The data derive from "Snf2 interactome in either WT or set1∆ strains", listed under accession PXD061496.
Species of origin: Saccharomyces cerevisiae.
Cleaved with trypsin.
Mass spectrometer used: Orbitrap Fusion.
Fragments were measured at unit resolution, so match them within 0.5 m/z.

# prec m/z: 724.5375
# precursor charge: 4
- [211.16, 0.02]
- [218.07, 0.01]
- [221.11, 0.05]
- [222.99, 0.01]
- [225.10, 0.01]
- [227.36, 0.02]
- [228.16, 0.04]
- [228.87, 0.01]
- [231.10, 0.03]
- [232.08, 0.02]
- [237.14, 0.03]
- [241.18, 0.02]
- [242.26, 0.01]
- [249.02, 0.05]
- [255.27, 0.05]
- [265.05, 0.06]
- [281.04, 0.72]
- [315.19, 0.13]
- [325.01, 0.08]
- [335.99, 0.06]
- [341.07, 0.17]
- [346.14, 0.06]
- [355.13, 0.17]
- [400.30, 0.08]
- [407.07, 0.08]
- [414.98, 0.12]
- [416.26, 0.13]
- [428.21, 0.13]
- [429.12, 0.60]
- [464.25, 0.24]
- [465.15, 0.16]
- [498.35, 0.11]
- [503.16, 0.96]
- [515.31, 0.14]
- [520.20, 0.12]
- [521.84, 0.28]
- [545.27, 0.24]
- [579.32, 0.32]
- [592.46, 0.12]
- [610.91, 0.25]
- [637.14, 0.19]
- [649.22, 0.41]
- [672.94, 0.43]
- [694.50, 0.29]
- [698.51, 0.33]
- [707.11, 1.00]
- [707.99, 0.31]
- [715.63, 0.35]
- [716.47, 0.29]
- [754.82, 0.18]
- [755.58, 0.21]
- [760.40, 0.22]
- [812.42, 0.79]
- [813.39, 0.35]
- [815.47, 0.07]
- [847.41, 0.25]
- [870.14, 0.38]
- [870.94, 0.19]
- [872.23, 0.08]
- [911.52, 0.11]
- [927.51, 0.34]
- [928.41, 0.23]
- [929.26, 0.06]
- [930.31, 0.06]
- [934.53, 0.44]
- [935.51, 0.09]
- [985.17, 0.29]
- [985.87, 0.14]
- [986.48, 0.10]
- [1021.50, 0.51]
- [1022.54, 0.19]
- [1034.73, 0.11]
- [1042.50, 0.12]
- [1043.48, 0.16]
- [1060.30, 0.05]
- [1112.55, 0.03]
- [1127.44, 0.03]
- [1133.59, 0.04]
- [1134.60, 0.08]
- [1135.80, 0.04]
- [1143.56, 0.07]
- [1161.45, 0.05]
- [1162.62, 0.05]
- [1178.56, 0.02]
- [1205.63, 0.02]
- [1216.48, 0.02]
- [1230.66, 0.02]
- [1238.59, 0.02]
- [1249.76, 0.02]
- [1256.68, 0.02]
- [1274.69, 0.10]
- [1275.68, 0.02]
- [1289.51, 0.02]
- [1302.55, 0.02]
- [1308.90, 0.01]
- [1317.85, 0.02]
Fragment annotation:
ion	m/z
b6++	407.07
b7++	464.25
b4	520.20
b8++	521.84
b9++	579.32
b10++	637.14
b5	649.22
b11++	694.50
y12++	754.82
b6 or y13++	812.42
y14++	870.14
b7 or y15++	927.51
y16++	985.17
b8 or y17++	1042.50
Best hit: M[Oxidation]KDEEYDDDDDNSNVDYYNVAH[Carbamidomethyl]R (0.30) or M[Oxidation]KDEEYDDDDDNSNVD[Carbamidomethyl]YYNVAHR (0.20) or another sequence or form (0.50)